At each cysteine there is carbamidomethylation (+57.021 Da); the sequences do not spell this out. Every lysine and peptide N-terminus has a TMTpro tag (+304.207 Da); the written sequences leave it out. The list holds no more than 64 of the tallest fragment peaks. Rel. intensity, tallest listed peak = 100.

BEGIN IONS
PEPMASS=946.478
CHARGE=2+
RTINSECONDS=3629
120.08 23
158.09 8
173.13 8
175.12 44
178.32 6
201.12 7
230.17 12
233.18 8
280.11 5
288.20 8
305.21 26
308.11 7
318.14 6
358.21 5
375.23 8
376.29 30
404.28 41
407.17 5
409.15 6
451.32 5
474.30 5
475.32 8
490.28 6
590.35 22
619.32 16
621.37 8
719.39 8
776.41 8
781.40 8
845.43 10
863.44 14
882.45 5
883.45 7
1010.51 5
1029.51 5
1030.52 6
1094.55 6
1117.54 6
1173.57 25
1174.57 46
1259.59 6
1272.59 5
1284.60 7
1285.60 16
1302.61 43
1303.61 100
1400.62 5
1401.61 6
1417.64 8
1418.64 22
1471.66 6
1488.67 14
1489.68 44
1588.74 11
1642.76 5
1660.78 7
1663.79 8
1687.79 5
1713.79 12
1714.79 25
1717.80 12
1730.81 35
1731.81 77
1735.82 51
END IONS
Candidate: VADEGSFTCFVSIR
Est. probability: 99%
Formula: C77[13C]7H131N19[15N]2O26S; Explained intensity: 44%; Backbone bonds with an ion: 13 of 13; Taxon: Homo sapiens; Neutral mass: 1890.941 Da; Order not fixed by the main ion series: none
Peak assignments:
175.12,y1
1302.61,y11
404.28,b1
376.29,a1
305.21,cleaved tag
1173.57,y10
120.08,F immonium
590.35,b3
1488.67,y13
863.44,b6
845.43,b6-H2O
781.40,y6
158.09,y1-NH3
475.32,b2
621.37,y5
1417.64,y12
375.23,y3
288.20,y2
719.39,b4
776.41,b5
173.13,internal SI-CO
308.11,internal CF
1284.60,y11-H2O
201.12,internal SI
1030.52,y8+i
409.15,internal FTC
1401.61,y12-NH3+i
474.30,y4
1010.51,b7
407.17,internal CFV
1400.62,y12-NH3
1029.51,y8
280.11,internal CF-CO
882.45,y7
358.21,y3-NH3

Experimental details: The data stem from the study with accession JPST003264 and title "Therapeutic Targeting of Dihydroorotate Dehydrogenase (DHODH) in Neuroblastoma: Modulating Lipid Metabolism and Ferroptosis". Source organism: Homo sapiens. Experimental condition: strain: SK-N-BE(2)C; material: cells; medium: DMEM with 10% fetal bovine serum; mixed conditions: Regorafenib vs DMSO vehicle, DHODH shRNA knockdown vs LacZ control; fraction: fraction 7. The protease used was trypsin. Acquisition details: instrument Orbitrap Fusion Lumos, fragmentation HCD.